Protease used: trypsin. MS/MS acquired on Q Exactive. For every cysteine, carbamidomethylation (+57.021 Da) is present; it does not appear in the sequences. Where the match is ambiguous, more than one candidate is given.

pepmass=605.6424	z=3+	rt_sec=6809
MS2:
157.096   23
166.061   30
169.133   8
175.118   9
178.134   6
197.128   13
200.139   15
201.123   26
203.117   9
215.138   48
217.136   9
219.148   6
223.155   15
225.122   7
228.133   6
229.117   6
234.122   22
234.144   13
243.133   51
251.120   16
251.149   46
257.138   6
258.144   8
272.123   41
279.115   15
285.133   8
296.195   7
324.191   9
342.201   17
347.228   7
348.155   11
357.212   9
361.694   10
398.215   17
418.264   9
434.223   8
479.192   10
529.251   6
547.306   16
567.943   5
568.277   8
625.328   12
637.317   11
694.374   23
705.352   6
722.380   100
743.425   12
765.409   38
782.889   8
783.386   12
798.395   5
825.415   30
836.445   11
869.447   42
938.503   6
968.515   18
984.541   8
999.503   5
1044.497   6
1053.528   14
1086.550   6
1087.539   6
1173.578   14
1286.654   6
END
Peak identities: nothing assigned
Best hit: no peptide assigned